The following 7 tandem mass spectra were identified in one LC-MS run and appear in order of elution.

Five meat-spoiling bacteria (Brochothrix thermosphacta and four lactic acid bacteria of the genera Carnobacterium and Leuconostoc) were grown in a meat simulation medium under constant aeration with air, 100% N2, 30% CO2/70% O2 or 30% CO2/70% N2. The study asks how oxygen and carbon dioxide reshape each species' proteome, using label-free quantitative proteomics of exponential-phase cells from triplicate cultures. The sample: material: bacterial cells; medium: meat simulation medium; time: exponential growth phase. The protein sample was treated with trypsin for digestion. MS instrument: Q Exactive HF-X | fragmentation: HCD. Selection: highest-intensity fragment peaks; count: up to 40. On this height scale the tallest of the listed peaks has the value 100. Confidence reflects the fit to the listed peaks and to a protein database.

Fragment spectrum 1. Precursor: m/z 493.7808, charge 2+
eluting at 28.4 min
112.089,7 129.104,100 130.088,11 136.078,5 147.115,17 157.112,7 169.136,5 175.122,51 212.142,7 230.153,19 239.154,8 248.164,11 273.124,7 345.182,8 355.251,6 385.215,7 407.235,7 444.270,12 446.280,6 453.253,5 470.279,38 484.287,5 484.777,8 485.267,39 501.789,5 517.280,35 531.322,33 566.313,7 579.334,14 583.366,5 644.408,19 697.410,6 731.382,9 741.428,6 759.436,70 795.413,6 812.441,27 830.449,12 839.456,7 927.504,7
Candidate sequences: {"RVVDLNDR": "almost certain"}
Backbone bonds with an ion: 7 of 7
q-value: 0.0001
Identified fragments: 175.122 = y1 | 485.267 = precursor-17(2+) | 470.279 = b4 | 517.280 = y4 | 812.441 = b7 | 830.449 = y7 | 731.382 = y6 | 484.777 = precursor-18(2+) | 239.154 = b2-17 | 112.089 = R-17 immonium | 157.112 = y1-18 | 273.124 = y2-17 | 355.251 = b3 | 795.413 = b7-17 | 697.410 = b6 | 583.366 = b5 | 453.253 = b4-17

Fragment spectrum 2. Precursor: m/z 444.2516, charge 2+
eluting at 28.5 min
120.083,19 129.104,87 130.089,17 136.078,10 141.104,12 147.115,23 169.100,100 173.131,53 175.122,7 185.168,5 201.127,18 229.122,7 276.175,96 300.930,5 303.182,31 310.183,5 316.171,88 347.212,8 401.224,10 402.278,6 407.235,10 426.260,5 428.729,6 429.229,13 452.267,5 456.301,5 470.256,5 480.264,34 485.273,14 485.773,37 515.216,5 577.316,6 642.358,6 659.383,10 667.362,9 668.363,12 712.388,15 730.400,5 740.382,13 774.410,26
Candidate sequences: {"IDQEAAIK": "highly likely"}
Backbone bonds with an ion: 4 of 7
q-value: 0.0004
From protein: NAD(P)-dependent oxidoreductase (BTBSAS_160032, A0A1D2K1K0)
Residues: 85-92
Species: Brochothrix thermosphacta
Identified fragments: 129.104 = y1-18 | 774.410 = y7 | 147.115 = y1 | 201.127 = a2 | 130.089 = y1-17 | 659.383 = y6 | 229.122 = b2 | 402.278 = y4 | 642.358 = y6-17

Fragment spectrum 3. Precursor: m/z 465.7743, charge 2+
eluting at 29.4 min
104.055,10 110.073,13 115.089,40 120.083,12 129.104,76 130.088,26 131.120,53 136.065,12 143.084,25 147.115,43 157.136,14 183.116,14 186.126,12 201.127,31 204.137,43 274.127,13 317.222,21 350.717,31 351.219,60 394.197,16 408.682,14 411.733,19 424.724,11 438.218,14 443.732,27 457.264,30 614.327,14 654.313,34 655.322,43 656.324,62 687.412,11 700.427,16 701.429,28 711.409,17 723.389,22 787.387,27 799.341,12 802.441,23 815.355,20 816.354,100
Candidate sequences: {"KDDAALIGK": "highly likely"}
Backbone bonds with an ion: 5 of 8
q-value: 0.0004
From protein: Uncharacterized protein (BTBSAS_80039, A0A1D2LHG5)
Residues: 172-180
Species: Brochothrix thermosphacta
Identified fragments: 129.104 = y1-18 | 204.137 = y2 | 147.115 = y1 | 457.264 = precursor-17(2+) | 130.088 = y1-17 | 802.441 = y8 | 317.222 = y3 | 614.327 = b6 | 186.126 = y2-18 | 687.412 = y7

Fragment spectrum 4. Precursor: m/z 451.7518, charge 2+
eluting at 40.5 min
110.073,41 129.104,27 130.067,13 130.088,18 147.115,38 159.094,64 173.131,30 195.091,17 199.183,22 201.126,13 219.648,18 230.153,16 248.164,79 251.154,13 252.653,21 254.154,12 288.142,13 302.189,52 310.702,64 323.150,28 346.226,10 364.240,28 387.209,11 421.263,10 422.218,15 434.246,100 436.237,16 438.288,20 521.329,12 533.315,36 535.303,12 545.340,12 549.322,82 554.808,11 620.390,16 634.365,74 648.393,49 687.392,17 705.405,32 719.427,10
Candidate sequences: {"EDIDVAIK": "highly likely"}
Backbone bonds with an ion: 2 of 7
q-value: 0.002
From protein: DUF2479 domain-containing protein (CNY62_01450, A0A1D2KT36)
Residues: 442-449
Species: Brochothrix thermosphacta
Identified fragments: 147.115 = y1 | 130.088 = y1-17 | 545.340 = y5

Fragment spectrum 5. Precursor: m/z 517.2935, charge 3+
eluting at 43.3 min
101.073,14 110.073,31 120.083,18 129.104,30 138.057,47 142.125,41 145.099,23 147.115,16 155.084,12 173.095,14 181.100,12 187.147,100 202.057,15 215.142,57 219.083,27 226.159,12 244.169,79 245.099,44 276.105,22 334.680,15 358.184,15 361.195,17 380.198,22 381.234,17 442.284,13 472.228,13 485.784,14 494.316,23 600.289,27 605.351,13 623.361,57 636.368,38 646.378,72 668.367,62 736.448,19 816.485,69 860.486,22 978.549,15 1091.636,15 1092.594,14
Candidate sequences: {"ITPM[+15.9949]INQIELHPK": "almost certain"}
Backbone bonds with an ion: 9 of 12
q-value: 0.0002
From protein: Aldo/keto reductase (CNY62_03035, A0A1D2L5Q5)
Residues: 155-167
Species: Brochothrix thermosphacta
Identified fragments: 187.147 = a2 | 244.169 = y2 | 668.367 = y11(2+) | 215.142 = b2 | 623.361 = y5 | 245.099 = internal PM[+15.9949] | 636.368 = y11-64(2+) | 110.073 = H immonium | 129.104 = y1-18 | 600.289 = internal PM[+15.9949]INQ | 494.316 = y4 | 380.198 = internal ELH | 736.448 = y6 | 381.234 = y3 | 147.115 = y1 | 358.184 = internal PM[+15.9949]I | 1091.636 = y9 | 978.549 = y8 | 101.073 = Q immonium | 605.351 = y5-18 | 472.228 = internal PM[+15.9949]IN | 226.159 = y2-18

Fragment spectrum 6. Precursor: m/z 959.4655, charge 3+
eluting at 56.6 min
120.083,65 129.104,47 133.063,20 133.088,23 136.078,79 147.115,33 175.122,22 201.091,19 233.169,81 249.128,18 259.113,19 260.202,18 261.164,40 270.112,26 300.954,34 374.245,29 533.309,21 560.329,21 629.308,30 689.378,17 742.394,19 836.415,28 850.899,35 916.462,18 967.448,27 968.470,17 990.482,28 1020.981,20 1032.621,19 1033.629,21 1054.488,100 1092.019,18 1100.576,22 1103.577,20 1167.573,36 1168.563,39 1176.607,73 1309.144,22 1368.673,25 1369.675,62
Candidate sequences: {"LFTDSLANKGEPGDTYLSMM[+15.9949]EWNIK": "highly likely", "LFTDSLANKGEPGDTYLSM[+15.9949]MEWNIK": "less likely"}
Backbone bonds with an ion: 11 of 24
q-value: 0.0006
From protein: Metal ABC transporter substrate-binding protein (BTBSAS_40079, A0A1D2LM45)
Residues: 286-310
Species: Brochothrix thermosphacta
Identified fragments, taking the likeliest candidate: 1054.488 = y8 | 233.169 = a2 | 136.078 = Y immonium | 1176.607 = b11 | 120.083 = F immonium | 129.104 = y1-18 | 261.164 = b2 | 1167.573 = y9 | 850.899 = y14(2+) | 147.115 = y1 | 374.245 = y3 | 990.482 = y8-64 | 836.415 = y6 | 967.448 = y7 | 270.112 = internal PGD | 560.329 = y4 | 1103.577 = y9-64 | 249.128 = internal FT | 1092.019 = y19-17(2+) | 260.202 = y2 | 689.378 = y5

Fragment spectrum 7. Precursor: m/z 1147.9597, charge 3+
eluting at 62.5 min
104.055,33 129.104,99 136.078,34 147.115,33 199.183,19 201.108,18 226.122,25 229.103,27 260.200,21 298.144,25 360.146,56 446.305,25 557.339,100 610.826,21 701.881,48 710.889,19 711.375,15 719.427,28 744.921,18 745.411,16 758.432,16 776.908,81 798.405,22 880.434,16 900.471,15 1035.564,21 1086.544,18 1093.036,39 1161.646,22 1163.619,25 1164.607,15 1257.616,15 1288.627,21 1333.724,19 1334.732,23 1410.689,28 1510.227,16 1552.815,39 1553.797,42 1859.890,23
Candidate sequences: {"ILTDIGHEGVQGLSLLGGEPFM[+15.9949]NTQVC[+57.0215]LSLVK": "highly likely"}
Backbone bonds with an ion: 10 of 31
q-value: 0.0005
From protein: Anaerobic ribonucleoside-triphosphate reductase-activating protein (nrdG, A0A1D2LJR9)
Residues: 71-102
Species: Brochothrix thermosphacta
Identified fragments: 129.104 = y1-18 | 776.908 = y13(2+) | 701.881 = b14-18(2+) | 1552.815 = y13 | 104.055 = M immonium | 147.115 = y1 | 719.427 = y6 | 1163.619 = b11 | 446.305 = y4 | 1334.732 = b13 iso1 | 1161.646 = y10 | 1035.564 = b10 | 610.826 = b12(2+) | 1333.724 = b13 | 199.183 = a2 | 710.889 = b14(2+) | 758.432 = b15-18(2+)